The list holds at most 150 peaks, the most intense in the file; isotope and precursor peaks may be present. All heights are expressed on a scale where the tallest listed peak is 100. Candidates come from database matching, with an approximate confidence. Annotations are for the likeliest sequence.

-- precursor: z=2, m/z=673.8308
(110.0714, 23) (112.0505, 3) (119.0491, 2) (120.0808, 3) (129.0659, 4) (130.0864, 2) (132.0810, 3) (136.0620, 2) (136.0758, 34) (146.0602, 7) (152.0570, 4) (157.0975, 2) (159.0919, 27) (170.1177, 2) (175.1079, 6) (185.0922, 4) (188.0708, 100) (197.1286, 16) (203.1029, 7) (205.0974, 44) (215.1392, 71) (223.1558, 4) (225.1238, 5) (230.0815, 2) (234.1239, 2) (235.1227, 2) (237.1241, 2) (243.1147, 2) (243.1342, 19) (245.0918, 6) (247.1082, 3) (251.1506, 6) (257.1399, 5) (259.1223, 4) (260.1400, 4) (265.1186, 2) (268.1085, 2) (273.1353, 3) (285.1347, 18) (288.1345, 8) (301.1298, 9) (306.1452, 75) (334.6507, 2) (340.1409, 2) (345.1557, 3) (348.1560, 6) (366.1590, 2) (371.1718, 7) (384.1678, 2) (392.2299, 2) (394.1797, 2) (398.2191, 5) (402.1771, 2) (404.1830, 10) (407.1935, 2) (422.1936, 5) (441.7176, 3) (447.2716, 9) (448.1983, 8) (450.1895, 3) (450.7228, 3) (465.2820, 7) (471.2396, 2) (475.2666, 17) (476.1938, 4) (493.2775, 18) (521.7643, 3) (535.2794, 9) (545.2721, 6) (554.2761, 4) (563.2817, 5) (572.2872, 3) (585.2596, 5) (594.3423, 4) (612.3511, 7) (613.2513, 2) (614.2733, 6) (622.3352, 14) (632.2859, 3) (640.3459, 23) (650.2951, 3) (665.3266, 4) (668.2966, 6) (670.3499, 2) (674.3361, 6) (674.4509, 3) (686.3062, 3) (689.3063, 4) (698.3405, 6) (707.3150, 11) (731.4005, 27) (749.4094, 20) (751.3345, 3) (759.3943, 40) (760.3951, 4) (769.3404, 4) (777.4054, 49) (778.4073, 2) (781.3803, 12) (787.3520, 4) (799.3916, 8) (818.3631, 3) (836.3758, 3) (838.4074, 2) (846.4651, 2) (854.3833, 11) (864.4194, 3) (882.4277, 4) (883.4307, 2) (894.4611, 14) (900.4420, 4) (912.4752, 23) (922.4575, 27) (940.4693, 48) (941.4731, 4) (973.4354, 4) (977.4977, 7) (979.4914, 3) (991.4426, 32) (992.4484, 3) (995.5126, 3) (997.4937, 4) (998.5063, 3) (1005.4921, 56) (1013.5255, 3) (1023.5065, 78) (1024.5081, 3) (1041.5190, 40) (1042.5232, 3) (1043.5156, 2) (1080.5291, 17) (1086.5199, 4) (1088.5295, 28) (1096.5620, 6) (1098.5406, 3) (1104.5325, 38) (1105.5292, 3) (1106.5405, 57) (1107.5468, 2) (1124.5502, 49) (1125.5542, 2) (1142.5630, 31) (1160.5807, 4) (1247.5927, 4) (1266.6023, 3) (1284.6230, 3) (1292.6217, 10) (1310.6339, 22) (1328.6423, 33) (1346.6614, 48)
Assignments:
y1 +W	205.0974
y2 +T	306.1452
y3 +T	407.1935
y5 +HY	707.3150
y6 +F	854.3833
y7 +H	991.4426
y8 +L	1104.5325
b2 +EI	243.1342
b4 +LH	493.2775
b5 +F	640.3459
b6 +H	777.4054
b7 +Y	940.4693
b8 +T	1041.5190
b9 +T	1142.5630
y2-H2O	288.1345
y5-H2O	689.3063
y5-H2O 2+	345.1557
y6-H2O	836.3758
y7-H2O	973.4354
y8-H2O	1086.5199
b2-H2O	225.1238
b4-H2O	475.2666
b5-H2O	622.3352
b6-H2O	759.3943
b7-H2O	922.4575
b8-H2O	1023.5065
b9-H2O	1124.5502
a2	215.1392
a4	465.2820
a5	612.3511
a6	749.4094
a7	912.4752
a8	1013.5255
parent	1346.6614
internal TT-CO	175.1079
internal TT-H2O	185.0922
internal TT	203.1029
internal LH-CO	223.1558
internal YT-CO	237.1241
internal YT-H2O	247.1082
internal LH	251.1506
internal HF-CO	257.1399
internal YT	265.1186
internal HY-CO	273.1353
internal HF	285.1347
internal HY	301.1298
internal HYT-H2O	384.1678
internal LHF	398.2191
internal HYT	402.1771
internal HFH	422.1936
internal FHY	448.1983
internal LHFH	535.2794
internal HFHY	585.2596
H immonium	110.0714
F immonium	120.0808
Y immonium	136.0758
W immonium	159.0919
b6-H2O isotope	760.3951
b6 isotope	778.4073
b7 isotope	941.4731
y7 isotope	992.4484
b8-H2O isotope	1024.5081
b8 isotope	1042.5232
y8 isotope	1105.5292
b9-H2O isotope	1125.5542
Call: EILHFHYTTW
P(correct): 99%
Runners-up: nothing close
PTMs: none | Formula: C66H87N15O16 | Calculated monoisotopic mass: 1345.6455 Da | Precursor error: +1.1 ppm | Backbone bonds with an ion: 8 of 9 | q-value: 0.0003 | Protein match: Tyrosine-protein phosphatase non-receptor type 1 (PTPN1, P18031) | Residues: 170-179 | Protein's organism: Homo sapiens | Neutral mass: 1345.647 Da

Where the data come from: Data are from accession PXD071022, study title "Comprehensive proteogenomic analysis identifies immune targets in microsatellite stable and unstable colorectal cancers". The material is from Homo sapiens. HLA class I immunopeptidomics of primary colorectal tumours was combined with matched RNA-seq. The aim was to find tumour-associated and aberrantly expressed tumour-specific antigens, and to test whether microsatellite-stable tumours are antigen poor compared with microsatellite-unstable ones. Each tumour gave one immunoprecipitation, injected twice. Sample details: material: primary tumor tissue (large intestine); clinical group: colorectal adenocarcinoma; extract: HLA class I peptides (W6/32 immunoprecipitation). No digest: the peptides were measured without adding a protease. Recorded on Orbitrap Ascend.